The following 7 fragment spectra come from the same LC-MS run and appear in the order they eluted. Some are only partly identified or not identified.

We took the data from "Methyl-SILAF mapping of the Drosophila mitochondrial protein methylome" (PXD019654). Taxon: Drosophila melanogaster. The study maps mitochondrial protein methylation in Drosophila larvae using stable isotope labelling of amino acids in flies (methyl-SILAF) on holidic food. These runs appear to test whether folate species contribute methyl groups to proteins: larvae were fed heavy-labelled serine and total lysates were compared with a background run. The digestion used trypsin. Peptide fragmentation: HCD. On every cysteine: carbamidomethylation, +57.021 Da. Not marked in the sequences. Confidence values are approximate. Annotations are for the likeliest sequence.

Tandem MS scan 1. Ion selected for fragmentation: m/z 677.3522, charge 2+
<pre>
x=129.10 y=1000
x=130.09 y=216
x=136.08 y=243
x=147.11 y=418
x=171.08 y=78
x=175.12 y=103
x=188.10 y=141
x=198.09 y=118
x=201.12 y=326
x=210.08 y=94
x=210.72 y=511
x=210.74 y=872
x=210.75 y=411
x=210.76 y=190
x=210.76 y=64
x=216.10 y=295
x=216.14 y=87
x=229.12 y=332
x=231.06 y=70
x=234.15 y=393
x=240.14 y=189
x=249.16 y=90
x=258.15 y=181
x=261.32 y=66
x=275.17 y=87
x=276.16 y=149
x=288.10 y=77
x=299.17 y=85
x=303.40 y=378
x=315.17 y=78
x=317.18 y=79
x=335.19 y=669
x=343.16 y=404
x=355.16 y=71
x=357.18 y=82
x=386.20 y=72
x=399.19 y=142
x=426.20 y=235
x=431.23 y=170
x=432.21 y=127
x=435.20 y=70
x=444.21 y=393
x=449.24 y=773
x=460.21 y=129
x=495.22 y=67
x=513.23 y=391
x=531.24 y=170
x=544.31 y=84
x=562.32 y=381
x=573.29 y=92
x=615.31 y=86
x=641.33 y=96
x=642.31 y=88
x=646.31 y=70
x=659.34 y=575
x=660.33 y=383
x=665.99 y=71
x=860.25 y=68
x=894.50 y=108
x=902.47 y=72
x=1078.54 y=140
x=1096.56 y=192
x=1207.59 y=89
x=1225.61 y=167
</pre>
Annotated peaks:
| m/z | ion |
|---|---|
| 129.10 | y1-H2O |
| 147.11 | y1 |
| 136.08 | immonium Y |
| 130.09 | y1-NH3 |
| 1096.56 | y9 |
| 240.14 | b2-H2O |
| 258.15 | b2 |
| 1225.61 | y10 |
| 276.16 | y2 |
| 1078.54 | b9 |
| 460.21 | b4 |
| 432.21 | a4 |
| 894.50 | y7 |
| 1207.59 | b10 |
| 317.18 | a3 |
Call: KESDVKEYVEK
Match probability: 80%

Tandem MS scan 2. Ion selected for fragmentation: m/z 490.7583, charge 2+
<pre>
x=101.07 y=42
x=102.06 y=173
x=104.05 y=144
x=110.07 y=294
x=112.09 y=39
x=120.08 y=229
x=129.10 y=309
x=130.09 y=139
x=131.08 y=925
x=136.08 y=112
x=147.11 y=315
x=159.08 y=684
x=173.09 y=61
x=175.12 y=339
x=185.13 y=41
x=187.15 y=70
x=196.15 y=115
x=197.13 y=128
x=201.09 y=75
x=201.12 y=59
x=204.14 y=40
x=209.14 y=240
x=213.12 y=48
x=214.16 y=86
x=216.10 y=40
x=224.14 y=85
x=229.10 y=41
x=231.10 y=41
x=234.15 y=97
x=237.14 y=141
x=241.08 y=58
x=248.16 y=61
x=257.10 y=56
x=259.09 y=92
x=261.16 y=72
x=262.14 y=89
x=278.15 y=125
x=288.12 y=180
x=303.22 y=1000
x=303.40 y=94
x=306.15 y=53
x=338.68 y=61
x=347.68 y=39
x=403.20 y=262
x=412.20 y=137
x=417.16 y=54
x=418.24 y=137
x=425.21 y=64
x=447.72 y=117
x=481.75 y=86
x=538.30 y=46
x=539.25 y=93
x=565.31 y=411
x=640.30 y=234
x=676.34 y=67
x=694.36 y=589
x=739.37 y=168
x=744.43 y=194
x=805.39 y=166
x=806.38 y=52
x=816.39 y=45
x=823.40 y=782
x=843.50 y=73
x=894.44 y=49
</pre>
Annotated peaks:
| m/z | ion |
|---|---|
| 147.11 | y1 |
| 129.10 | y1-H2O |
| 640.30 | y5 |
| 739.37 | y6 |
| 130.09 | y1-NH3 |
| 136.08 | immonium Y |
| 539.25 | y4 |
| 262.14 | y2 |
| 214.16 | a2 |
| 481.75 | prec-H2O 2+ |
| 224.14 | b2-H2O |
| 425.21 | y3 |
| 538.30 | b5-H2O |
| 816.39 | b7-H2O |
| 101.07 | a1 |
Call: QLVTNYDK
Match probability: 90%
Modified residues: none | Protein match: GH10876p (DNaseII, Q7JYM9)

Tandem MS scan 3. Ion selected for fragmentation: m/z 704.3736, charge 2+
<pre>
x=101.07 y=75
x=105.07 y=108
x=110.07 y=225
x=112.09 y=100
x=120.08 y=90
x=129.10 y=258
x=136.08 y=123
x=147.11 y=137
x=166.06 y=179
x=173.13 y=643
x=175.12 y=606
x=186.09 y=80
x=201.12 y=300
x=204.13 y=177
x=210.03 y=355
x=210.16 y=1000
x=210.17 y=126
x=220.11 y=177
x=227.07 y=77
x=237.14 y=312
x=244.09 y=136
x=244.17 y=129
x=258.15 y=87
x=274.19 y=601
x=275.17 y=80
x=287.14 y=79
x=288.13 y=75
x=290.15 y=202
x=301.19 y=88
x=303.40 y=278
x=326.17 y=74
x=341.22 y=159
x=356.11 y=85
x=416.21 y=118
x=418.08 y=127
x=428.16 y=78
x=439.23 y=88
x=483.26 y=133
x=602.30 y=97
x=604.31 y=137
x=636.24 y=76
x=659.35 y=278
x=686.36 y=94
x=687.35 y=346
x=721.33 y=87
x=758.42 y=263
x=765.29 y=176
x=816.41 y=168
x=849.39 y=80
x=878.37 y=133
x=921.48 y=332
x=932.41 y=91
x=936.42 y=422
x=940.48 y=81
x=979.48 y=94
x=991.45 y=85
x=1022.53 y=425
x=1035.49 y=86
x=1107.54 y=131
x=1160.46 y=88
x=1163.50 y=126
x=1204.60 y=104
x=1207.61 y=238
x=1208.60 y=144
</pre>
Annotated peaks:
| m/z | ion |
|---|---|
| 173.13 | a2 |
| 1022.53 | y9 |
| 921.48 | y8 |
| 201.12 | b2 |
| 659.35 | y6 |
| 758.42 | y7 |
| 129.10 | y1-H2O |
| 1207.61 | y11 |
| 204.13 | y2 |
| 604.31 | y11 2+ |
| 147.11 | y1 |
| 136.08 | immonium Y |
| 416.21 | y4 |
| 1204.60 | b11 |
| 112.09 | immonium R-NH3 |
| 258.15 | b3 |
| 287.14 | internal GQT |
| 101.07 | immonium Q |
Call: SLGQTYVSRPDGK
Match probability: 90%
Modified residues: none
Another precursor seems to contribute: VHKECCHGDLLECADDR, 3+, precursor 705.30. Ions: y1 175.12, b2 237.14, y2 290.15, y5 636.24, y6 765.29, y7 878.37, y8 991.45, y10 1163.50

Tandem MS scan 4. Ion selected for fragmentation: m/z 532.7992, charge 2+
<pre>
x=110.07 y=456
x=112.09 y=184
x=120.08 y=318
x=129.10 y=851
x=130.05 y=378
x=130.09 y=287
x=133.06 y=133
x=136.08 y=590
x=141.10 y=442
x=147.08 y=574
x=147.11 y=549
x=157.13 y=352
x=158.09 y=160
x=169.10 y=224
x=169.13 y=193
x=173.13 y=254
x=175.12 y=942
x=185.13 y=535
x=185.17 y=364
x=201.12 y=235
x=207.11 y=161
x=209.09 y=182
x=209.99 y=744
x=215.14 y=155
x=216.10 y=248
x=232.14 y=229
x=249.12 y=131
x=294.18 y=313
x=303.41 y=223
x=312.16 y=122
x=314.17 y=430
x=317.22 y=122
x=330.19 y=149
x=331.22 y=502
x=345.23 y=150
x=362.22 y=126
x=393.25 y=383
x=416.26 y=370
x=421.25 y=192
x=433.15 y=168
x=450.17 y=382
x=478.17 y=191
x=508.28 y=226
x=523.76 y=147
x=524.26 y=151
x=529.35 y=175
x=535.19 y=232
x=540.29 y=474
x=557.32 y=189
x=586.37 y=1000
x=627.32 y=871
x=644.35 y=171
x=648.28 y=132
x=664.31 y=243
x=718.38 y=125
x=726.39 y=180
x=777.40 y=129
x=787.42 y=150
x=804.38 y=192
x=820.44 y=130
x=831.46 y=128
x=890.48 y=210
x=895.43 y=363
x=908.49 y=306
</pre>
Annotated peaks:
| m/z | ion |
|---|---|
| 175.12 | y1 |
| 627.32 | y5-NH3 |
| 331.22 | y2 |
| 540.29 | y4-NH3 |
| 393.25 | a4 |
| 294.18 | a3 |
| 508.28 | b5 |
| 890.48 | b8 |
| 421.25 | b4 |
| 557.32 | y4 |
| 112.09 | immonium R-NH3 |
| 209.09 | b2 |
| 726.39 | y6-NH3 |
| 644.35 | y5 |
| 158.09 | y1-NH3 |
Call: (pyro)-QPLVSPERR
Match probability: 70%

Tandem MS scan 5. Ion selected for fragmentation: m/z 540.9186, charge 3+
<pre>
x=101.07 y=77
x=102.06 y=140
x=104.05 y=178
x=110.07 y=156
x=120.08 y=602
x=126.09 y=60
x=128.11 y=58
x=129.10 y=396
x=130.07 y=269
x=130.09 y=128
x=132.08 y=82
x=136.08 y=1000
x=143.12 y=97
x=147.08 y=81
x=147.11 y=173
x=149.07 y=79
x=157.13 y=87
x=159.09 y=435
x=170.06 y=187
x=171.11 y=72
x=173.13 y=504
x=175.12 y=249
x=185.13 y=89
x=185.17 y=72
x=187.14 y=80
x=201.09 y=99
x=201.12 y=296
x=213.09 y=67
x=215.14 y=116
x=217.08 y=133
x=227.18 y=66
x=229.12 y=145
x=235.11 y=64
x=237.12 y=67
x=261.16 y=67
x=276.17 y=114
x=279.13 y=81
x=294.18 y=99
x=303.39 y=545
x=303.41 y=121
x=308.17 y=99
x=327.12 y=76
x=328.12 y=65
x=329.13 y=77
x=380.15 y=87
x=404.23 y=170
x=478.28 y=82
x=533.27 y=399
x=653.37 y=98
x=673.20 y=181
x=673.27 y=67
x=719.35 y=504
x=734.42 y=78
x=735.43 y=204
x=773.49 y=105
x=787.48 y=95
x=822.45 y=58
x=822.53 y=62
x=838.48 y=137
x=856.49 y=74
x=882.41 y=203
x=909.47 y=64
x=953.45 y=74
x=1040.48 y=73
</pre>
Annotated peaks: nothing assigned
Call: unidentified

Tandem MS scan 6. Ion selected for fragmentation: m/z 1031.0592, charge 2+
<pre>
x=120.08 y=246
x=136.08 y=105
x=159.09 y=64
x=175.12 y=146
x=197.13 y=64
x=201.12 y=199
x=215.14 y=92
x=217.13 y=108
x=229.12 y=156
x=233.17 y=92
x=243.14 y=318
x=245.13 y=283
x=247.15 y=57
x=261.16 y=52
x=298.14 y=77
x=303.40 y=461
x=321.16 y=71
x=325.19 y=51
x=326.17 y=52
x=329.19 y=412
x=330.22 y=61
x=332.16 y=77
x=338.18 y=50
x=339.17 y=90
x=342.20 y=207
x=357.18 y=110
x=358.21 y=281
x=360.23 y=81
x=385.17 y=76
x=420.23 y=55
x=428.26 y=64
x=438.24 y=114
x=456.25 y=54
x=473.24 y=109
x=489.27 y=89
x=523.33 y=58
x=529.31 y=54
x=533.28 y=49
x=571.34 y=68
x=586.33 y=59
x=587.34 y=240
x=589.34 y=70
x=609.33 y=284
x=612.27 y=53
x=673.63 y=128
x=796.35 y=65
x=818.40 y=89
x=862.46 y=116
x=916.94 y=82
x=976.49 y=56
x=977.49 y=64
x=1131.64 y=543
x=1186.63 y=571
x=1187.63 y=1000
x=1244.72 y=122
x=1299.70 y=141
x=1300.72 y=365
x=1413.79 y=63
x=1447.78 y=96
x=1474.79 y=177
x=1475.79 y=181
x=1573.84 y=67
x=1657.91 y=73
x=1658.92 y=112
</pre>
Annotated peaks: nothing assigned
Call: not identified

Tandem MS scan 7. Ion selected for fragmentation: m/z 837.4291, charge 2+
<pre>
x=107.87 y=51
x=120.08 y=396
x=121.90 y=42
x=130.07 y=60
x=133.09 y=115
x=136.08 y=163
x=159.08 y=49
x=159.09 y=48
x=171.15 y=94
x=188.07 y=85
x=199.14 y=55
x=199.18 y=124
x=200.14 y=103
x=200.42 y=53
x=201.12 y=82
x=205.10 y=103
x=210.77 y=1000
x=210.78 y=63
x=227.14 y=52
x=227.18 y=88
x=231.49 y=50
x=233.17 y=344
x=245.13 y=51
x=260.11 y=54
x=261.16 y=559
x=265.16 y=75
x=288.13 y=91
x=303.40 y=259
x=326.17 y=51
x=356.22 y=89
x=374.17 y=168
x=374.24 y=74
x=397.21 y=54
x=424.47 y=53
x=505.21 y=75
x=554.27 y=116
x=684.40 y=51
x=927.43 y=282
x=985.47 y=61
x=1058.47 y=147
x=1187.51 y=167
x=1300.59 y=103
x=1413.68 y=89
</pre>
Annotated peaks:
| m/z | ion |
|---|---|
| 261.16 | b2 |
| 120.08 | immonium F |
| 233.17 | a2 |
| 927.43 | y7 |
| 374.17 | internal LEM |
| 1187.51 | y9 |
| 1058.47 | y8 |
| 554.27 | y4 |
| 1300.59 | y10 |
| 1413.68 | y11 |
| 356.22 | internal ILE |
| 505.21 | internal EMPF |
| 374.24 | b3 |
Call: LFILEMPFEMFEK
Match probability: 80%